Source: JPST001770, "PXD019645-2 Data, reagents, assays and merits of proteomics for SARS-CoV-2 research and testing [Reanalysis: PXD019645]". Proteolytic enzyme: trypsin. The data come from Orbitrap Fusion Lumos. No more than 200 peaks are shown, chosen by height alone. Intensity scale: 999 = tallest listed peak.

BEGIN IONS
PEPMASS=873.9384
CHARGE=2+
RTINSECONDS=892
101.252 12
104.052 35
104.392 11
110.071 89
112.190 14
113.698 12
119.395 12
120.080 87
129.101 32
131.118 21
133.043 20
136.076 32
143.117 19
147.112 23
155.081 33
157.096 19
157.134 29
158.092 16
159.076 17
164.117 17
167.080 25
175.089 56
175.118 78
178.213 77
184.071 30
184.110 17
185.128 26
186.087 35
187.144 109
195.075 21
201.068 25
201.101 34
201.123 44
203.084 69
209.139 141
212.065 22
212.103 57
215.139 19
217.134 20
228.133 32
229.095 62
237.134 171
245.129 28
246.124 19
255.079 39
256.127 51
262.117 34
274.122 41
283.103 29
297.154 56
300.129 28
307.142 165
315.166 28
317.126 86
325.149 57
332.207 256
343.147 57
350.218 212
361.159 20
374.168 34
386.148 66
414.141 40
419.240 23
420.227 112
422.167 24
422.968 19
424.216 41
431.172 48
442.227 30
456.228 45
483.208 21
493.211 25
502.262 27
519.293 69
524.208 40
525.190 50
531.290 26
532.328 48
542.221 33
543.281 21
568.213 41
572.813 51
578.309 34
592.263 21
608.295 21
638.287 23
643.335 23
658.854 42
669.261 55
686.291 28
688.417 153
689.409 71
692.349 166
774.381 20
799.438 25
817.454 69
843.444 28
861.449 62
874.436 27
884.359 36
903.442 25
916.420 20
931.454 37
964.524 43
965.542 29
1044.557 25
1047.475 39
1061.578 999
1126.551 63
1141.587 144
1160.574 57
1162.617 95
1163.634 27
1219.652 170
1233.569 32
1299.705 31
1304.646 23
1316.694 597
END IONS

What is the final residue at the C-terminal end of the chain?
R = arginine.

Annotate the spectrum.
104.052 (immonium M); 120.080 (immonium F); 129.101 (GV-CO internal); 155.081 (PG internal); 157.096 (GV internal); 158.092 (y1-NH3); 159.076 (GT internal); 175.089 (a2); 175.118 (y1); 186.087 (AN internal); 203.084 (b2); 212.103 (NP internal); 217.134 (PF-CO internal); 245.129 (PF internal); 256.127 (PGT internal); 300.129 (ANN internal); 317.126 (b3); 374.168 (PFE internal); 414.141 (b4-NH3); 419.240 (y3); 431.172 (b4); 531.290 (y9²⁺); 532.328 (y4); 568.213 (b6-NH3); 572.813 (y10-H2O²⁺); 658.854 (y12²⁺); 669.261 (b7-NH3); 686.291 (b7); 688.417 (y6); 799.438 (y7-H2O); 817.454 (y7); 964.524 (y8); 1044.557 (y9-NH3); 1061.578 (y9); 1162.617 (y10); 1219.652 (y11); 1316.694 (y12)

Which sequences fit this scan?
MANNPGTPFEGVLMLR (confident, 99%)